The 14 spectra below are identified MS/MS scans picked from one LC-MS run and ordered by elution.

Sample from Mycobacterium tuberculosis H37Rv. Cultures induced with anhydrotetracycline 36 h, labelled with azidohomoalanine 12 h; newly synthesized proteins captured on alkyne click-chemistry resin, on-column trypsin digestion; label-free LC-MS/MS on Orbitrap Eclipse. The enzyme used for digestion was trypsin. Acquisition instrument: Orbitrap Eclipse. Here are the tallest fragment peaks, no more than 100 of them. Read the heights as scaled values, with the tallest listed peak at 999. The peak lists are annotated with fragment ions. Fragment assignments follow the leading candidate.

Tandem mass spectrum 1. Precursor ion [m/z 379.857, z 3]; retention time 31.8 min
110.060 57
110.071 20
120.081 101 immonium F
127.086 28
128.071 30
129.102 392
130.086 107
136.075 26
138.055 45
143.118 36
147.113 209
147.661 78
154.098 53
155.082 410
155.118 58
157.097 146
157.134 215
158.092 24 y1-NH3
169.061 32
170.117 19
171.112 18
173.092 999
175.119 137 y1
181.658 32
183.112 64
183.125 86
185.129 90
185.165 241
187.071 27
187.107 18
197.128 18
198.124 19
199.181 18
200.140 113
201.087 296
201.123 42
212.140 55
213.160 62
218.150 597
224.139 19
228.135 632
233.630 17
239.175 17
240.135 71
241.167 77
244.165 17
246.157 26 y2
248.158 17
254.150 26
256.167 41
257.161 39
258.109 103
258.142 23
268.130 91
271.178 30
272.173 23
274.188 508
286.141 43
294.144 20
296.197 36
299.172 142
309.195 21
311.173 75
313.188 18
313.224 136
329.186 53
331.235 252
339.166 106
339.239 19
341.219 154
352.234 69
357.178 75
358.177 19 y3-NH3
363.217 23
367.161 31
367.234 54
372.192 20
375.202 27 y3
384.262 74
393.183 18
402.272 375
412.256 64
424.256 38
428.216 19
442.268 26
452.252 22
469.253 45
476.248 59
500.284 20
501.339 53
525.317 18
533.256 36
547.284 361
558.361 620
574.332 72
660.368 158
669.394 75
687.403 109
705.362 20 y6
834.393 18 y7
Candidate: FGVEDSKEAR
Certainty: 0.90
Other candidates: none found
Source protein: ESX-5 secretion system ATPase EccB5 (eccB5, P9WNQ9)
Measured neutral mass: 1136.549 Da
Further peaks fit a co-eluting peptide: AEGVAIAK/2 at m/z 379.72, with y1 147.113, b2 201.087, y2 218.150, b3 258.109, y3 331.235, b4 357.178, y4 402.272, b5 428.216, y5 501.339, y6 558.361, y7 687.403

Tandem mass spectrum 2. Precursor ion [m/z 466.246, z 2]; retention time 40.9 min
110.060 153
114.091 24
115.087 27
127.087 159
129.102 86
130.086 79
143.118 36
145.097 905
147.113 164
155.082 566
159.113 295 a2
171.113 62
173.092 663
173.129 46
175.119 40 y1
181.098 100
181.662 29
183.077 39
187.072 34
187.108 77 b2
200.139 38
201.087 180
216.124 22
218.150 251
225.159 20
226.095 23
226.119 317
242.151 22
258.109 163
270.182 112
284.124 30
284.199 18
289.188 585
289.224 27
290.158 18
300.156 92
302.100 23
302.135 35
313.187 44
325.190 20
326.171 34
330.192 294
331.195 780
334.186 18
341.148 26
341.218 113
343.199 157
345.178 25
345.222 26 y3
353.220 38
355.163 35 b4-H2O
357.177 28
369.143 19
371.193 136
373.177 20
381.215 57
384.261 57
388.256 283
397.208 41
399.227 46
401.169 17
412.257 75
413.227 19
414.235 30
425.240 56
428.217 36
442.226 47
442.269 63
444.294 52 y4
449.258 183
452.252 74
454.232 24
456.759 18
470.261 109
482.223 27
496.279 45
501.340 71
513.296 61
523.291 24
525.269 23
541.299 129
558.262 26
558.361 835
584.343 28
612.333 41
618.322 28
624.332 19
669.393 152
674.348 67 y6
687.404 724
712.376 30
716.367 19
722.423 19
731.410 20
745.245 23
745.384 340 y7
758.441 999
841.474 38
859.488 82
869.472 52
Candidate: SVADDVVAR
Certainty: 0.90
Other candidates: none found
Source protein: aldehyde dehydrogenase (NAD(+)) (pcd, L7N650)
Measured neutral mass: 930.477 Da
Further peaks fit a co-eluting peptide: ATAEGLVAAK/2 at m/z 465.77, with y1 147.113, b2 173.092, y2 218.150, y3 289.188, y4 388.256, y5 501.340, y6 558.361, y7 687.404, y8 758.441, y9 859.488

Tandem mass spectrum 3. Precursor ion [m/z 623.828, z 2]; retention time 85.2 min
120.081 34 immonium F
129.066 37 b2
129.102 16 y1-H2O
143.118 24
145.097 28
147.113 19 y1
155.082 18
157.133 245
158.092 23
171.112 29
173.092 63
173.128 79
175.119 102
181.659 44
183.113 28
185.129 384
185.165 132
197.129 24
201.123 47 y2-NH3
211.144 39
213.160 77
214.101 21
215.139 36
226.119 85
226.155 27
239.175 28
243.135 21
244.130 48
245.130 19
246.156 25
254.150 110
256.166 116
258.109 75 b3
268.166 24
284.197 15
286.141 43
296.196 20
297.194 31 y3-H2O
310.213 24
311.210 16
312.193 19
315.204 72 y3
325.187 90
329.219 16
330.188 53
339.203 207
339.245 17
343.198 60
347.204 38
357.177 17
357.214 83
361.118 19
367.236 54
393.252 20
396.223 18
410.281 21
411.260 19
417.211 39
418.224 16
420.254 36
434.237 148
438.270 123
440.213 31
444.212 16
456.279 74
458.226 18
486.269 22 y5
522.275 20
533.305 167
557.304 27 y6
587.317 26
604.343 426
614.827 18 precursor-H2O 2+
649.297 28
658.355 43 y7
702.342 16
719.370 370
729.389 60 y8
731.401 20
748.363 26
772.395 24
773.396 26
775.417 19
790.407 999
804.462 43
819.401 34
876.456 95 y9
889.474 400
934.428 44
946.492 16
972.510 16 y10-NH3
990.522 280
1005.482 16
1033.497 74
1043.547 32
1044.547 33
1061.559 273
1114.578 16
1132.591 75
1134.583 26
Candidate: GAEIFATAGNPAK
Certainty: 0.90
Other candidates: none found
Source protein: Probable multifunctional mycocerosic acid synthase membrane-associated Mas (mas, I6Y231)
Measured neutral mass: 1245.641 Da
Further peaks fit a co-eluting peptide: LAATVADAVSTAR/2 at m/z 623.34, with y1 175.119, b2 185.129, y2 246.156, b3 256.166, y3 347.204, b4 357.214, y4 434.237, y5 533.305, y6 604.343, y7 719.370, y8 790.407, y9 889.474, y10 990.522, y11 1061.559, y12 1132.591

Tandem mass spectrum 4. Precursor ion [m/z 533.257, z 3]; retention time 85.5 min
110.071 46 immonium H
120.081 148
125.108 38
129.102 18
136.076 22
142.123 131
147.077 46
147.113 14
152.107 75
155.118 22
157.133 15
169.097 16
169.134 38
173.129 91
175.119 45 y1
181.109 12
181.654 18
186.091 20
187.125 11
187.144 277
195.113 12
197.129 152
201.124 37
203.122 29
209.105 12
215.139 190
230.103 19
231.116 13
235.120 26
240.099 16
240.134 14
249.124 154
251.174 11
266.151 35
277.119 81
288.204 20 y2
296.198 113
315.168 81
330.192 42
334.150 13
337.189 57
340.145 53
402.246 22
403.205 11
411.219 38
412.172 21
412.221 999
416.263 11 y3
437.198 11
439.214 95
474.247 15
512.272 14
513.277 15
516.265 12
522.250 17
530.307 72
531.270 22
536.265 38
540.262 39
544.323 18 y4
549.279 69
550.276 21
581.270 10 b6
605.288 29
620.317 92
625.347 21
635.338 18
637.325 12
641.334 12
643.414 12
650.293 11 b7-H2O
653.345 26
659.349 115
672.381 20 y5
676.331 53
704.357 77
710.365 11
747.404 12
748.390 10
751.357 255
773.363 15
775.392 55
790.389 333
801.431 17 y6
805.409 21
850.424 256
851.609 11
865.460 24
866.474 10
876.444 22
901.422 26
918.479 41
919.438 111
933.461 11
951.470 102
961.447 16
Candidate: HGGISESEEQQQLR
Certainty: 0.90
Other candidates: none found
Source protein: Uncharacterized protein Rv0898c (Rv0898c, P9WKP5)
Measured neutral mass: 1596.749 Da
Further peaks fit a co-eluting peptide: LTVMAHPPAAG/2 at m/z 532.78, with y2 147.077, b2 215.139, y4 315.168, y5 412.221, y6 549.279, y7 620.317, b6 653.345, y8 751.357, y9 850.424, y10 951.470

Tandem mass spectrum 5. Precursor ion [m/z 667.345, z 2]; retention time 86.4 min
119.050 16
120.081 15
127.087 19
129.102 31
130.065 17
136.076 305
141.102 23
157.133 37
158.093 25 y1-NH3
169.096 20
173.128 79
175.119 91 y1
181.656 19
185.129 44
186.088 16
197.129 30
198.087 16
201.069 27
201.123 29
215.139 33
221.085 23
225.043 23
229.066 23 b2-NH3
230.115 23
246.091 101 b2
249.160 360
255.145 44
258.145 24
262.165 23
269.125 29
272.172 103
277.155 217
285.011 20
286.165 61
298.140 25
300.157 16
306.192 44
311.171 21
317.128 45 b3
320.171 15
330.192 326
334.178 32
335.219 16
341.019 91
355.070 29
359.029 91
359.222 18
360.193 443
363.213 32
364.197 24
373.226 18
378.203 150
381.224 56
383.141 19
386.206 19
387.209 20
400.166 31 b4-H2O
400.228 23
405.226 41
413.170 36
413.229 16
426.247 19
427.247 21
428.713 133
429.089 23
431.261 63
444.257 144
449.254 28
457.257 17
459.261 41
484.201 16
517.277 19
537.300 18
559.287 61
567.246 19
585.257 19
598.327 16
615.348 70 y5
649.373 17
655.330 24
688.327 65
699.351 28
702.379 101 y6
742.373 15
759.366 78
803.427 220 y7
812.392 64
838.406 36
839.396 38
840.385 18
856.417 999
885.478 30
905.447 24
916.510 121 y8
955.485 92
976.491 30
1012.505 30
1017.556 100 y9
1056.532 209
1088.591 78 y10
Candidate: MNATLTSPELTR
Certainty: 0.98
Other candidates: none found
Measured neutral mass: 1332.675 Da
Further peaks fit a co-eluting peptide: YLTVPAEDATPR/2 at m/z 666.84, with y2 272.172, b2 277.155, b3 378.203, y4 444.257, y5 559.287, y6 688.327, y7 759.366, y8 856.417, y9 955.485, y10 1056.532

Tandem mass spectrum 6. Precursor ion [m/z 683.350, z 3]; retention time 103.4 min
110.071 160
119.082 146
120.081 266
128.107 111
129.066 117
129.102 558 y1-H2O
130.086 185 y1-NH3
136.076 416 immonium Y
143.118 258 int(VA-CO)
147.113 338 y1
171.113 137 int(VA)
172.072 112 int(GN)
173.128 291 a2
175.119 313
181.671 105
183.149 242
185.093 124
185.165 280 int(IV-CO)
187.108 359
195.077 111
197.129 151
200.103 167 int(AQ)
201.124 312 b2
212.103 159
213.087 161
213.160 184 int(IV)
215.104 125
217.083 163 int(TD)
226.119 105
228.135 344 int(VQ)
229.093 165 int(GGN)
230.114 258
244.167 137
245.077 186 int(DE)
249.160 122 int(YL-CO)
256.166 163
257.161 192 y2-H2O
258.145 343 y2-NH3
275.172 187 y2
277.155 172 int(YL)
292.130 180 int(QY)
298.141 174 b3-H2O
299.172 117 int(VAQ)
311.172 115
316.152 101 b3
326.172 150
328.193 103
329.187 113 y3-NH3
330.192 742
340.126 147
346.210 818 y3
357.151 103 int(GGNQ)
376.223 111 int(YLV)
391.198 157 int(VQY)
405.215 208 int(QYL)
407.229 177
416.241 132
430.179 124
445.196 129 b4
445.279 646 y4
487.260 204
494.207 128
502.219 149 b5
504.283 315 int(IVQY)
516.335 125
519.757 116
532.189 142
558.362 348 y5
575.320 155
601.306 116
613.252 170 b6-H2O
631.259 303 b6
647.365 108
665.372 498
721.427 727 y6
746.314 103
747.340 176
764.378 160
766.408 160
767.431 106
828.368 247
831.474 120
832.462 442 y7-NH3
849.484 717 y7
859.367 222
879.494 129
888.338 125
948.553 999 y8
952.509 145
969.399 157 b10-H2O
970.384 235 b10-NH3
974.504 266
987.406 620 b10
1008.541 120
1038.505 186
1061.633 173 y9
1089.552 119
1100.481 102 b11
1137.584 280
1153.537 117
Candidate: VTDEGEGGNQIVQYLVAQK
Certainty: 0.99
Other candidates: none found
Source protein: Electron transfer flavoprotein subunit beta (etfB, P9WNG7)
Measured neutral mass: 2047.028 Da

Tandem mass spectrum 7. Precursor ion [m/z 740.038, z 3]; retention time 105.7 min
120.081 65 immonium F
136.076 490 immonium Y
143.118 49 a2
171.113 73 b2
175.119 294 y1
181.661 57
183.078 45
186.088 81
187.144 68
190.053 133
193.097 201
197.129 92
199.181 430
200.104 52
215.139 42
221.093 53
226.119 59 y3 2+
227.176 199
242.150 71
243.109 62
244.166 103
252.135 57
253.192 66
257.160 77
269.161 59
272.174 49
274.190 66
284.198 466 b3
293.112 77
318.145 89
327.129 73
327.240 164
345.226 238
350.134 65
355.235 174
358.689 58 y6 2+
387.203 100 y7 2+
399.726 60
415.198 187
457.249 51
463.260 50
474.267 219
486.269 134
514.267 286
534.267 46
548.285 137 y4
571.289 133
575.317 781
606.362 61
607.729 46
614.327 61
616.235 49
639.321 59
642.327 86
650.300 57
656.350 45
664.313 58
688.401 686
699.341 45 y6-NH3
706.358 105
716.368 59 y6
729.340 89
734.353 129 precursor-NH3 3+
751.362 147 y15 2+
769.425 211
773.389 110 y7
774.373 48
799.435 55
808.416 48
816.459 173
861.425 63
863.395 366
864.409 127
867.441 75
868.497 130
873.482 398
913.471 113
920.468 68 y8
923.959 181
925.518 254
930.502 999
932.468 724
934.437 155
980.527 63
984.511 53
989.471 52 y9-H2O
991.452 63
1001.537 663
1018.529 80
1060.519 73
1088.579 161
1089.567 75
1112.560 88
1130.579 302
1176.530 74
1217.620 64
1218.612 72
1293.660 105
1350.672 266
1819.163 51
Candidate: AVIGAAAYPPAGDGSFGPAPEFR
Certainty: 0.90
Other candidates: none found
Source protein: Glutathione S-transferase domain-containing protein (Rv2705c, O07206)
Measured neutral mass: 2217.092 Da
Further peaks fit a co-eluting peptide: LIGAPPGYVGYEAGGQLTEAVR/3 at m/z 740.06, with b2 227.176, y2 274.190, y3 345.226, b4 355.235, y4 474.267, y5 575.317, b7 606.362, y6 688.401, b8 769.425, y7 816.459, b9 868.497, y8 873.482, b10 925.518, y9 930.502, y10 1001.537, b11 1088.579, y11 1130.579, b12 1217.620, y13 1350.672

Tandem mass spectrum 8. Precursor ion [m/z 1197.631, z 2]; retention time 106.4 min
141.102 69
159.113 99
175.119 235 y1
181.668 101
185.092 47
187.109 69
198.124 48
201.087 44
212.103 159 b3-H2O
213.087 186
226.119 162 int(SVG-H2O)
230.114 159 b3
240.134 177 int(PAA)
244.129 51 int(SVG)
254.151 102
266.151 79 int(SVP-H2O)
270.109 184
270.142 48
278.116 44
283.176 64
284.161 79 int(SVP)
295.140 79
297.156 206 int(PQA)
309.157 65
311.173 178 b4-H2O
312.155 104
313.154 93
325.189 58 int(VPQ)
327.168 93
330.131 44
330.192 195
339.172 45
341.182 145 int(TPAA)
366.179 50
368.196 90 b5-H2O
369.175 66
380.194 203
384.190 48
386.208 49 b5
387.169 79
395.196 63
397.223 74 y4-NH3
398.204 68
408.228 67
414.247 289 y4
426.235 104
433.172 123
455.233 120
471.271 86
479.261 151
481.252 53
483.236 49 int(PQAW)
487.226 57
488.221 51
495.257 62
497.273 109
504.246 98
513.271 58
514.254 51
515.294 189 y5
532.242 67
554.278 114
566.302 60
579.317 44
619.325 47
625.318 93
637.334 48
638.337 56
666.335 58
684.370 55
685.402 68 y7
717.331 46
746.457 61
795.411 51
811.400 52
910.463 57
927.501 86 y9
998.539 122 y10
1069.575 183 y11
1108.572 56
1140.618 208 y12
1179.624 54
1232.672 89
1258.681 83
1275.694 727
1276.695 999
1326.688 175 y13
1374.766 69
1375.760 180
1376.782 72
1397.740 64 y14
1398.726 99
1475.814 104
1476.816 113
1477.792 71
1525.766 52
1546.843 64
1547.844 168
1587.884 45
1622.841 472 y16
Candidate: AASVGSLSVPQAWAAANQAVTPAAR
Certainty: 0.99
Other candidates: none found
Measured neutral mass: 2393.247 Da
Further peaks fit a co-eluting peptide: YGPDVTTLATVPASATTTASLVTR/2 at m/z 1197.13, with b4 433.172, b5 532.242, y13 1275.694, y14 1374.766, y15 1475.814, y16 1546.843

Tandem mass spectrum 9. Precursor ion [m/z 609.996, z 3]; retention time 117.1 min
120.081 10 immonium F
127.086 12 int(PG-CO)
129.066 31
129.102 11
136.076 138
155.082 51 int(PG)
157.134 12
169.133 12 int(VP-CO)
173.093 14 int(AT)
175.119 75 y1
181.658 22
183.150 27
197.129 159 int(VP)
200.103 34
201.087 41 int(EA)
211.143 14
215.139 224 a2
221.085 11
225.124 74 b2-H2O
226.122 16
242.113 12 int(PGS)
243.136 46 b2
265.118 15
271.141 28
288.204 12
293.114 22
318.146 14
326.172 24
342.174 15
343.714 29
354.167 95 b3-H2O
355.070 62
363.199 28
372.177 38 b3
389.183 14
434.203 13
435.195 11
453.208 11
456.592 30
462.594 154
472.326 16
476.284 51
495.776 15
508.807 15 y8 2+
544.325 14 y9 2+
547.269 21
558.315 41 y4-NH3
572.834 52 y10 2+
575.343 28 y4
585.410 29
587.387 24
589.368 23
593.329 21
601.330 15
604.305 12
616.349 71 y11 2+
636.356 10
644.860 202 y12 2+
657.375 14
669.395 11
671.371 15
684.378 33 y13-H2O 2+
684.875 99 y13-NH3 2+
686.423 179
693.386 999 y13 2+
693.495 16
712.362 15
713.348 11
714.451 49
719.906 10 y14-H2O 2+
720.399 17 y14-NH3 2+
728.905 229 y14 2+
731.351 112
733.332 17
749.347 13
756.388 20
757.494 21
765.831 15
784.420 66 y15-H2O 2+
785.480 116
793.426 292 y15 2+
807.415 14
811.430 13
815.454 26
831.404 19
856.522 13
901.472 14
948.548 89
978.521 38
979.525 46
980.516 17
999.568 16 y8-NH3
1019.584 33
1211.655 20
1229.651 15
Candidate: EIEAPGSGATLQVPFRR
Certainty: 0.99
Other candidates: none found
Source protein: Phosphomethylpyrimidine synthase (thiC, P9WG79)
Measured neutral mass: 1826.966 Da
Further peaks fit a co-eluting peptide: AGAAYAELALLR/2 at m/z 609.85, with b2 129.066, b3 200.103, b4 271.141, y2 288.204, b5 434.203, y4 472.326, y5 585.410, y6 714.451, y8 948.548, y9 1019.584

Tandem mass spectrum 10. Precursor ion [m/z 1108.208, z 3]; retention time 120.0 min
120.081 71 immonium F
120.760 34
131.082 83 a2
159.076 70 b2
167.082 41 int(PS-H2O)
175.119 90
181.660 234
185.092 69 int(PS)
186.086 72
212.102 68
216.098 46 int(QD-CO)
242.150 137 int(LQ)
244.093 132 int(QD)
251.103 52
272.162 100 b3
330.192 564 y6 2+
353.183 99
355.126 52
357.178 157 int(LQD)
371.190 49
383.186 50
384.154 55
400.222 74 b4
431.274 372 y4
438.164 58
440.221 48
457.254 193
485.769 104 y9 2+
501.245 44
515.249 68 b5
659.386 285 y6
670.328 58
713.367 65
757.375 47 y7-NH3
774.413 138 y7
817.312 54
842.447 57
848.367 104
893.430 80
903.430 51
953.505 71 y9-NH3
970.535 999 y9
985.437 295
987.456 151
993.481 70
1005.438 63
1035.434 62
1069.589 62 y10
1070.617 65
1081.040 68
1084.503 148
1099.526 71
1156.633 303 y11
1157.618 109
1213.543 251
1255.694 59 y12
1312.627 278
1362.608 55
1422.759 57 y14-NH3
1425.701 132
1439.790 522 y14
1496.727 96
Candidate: SALQDAGIDYESAEASFQPSVSVPVDLDGARK
Certainty: 0.90
Other candidates: none found
Source protein: Probable transcriptional regulatory protein Rv2603c (Rv2603c, P9WGA5)
Measured neutral mass: 3321.602 Da

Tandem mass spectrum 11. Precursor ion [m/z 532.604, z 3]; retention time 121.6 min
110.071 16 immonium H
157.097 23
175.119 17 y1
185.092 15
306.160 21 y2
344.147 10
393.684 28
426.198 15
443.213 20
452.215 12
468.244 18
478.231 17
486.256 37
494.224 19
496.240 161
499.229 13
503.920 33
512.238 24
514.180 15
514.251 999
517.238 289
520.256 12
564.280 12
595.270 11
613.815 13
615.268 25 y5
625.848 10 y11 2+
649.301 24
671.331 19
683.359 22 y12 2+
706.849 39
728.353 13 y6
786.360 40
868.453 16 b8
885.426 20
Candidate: TEDARPVVIGHDMR
Certainty: 0.90
Other candidates: none found
Source protein: Probable phosphomannomutase PmmA (PMM) (Phosphomannose mutase) (pmmA, O86374)
Measured neutral mass: 1594.790 Da

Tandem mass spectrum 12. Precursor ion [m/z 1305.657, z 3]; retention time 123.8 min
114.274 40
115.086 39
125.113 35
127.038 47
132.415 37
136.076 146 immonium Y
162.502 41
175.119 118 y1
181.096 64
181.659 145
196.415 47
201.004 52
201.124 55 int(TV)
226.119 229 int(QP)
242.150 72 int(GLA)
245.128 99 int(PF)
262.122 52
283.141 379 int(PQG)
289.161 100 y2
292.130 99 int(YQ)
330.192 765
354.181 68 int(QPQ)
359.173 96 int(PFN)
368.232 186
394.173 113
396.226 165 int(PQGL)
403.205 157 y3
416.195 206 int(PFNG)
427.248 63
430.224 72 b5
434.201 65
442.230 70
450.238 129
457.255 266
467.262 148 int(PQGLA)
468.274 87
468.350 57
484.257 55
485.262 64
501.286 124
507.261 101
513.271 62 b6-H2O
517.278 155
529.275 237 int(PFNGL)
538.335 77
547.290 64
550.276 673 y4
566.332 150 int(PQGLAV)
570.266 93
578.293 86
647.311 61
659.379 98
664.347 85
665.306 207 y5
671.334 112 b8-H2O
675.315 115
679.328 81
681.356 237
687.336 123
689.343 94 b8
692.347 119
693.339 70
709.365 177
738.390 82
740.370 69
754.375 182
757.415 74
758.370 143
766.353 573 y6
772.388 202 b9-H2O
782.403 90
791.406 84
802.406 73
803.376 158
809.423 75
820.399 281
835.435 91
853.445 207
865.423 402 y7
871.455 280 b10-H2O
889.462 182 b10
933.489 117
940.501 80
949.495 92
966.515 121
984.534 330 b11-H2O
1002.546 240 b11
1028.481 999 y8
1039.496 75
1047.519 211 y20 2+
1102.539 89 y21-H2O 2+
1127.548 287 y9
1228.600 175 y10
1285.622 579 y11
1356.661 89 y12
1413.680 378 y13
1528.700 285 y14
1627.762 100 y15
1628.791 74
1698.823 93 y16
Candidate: LATGSTGTTVLPFNGLYQPQGLAVDGAGTVYVTDFNNR
Certainty: 0.99
Other candidates: none found
Source protein: Serine/threonine-protein kinase PknD (pknD, P9WI79)
Measured neutral mass: 3913.949 Da

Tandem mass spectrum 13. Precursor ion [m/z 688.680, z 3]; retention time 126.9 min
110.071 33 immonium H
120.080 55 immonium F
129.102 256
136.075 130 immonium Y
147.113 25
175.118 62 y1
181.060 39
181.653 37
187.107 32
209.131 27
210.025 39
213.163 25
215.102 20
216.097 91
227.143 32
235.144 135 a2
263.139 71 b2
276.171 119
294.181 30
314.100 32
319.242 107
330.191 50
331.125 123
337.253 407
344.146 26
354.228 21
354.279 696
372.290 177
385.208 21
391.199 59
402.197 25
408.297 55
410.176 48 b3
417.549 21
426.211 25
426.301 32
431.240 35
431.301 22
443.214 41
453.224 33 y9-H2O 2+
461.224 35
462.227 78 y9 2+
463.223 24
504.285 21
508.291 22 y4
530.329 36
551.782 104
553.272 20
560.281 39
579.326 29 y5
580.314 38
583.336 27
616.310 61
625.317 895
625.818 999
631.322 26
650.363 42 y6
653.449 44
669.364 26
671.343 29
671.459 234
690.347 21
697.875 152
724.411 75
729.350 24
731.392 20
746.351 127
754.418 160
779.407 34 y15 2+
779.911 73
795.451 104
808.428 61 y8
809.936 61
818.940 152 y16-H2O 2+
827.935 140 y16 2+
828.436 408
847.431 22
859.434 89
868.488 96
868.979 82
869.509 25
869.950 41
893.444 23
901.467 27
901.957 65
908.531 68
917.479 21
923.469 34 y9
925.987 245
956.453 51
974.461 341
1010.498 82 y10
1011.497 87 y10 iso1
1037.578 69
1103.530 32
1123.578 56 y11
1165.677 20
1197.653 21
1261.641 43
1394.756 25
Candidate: YVM[Oxidation]PPSLHLSDSAAASVFR
Certainty: 0.90
Other candidates: none found
Source protein: Transcriptional regulator Rv0485 (Rv0485, P9WKV1)
Measured neutral mass: 2063.018 Da
Further peaks fit a co-eluting peptide: SQDVELGGDKELAGHILER/3 at m/z 689.35, with b2 216.097, b3 331.125, y4 530.329, y6 724.411, y7 795.451, y8 908.531, y9 1037.578, y10 1165.677

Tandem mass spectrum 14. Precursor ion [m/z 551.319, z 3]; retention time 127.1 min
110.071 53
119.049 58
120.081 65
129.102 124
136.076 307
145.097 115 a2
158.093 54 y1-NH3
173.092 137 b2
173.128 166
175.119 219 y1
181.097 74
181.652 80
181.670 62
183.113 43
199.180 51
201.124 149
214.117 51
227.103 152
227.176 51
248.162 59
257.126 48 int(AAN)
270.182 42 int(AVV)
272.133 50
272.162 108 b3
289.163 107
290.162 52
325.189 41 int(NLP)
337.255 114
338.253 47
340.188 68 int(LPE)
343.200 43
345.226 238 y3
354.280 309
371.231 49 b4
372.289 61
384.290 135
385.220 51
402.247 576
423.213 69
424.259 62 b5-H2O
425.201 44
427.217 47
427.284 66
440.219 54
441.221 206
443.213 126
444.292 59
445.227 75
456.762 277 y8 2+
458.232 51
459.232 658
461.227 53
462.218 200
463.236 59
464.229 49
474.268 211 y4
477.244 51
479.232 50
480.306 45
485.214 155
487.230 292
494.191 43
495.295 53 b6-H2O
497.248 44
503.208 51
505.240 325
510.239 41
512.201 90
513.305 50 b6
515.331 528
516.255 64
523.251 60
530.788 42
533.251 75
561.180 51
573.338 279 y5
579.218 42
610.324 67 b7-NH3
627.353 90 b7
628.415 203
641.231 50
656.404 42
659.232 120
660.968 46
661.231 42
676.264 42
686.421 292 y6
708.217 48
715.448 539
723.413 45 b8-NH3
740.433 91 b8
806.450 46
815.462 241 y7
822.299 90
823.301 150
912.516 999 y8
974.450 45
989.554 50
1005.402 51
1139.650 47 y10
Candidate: TAVVAANLPELVEGLR
Certainty: 0.99
Other candidates: none found
Source protein: Probable multifunctional mycocerosic acid synthase membrane-associated Mas (mas, I6Y231)
Measured neutral mass: 1650.935 Da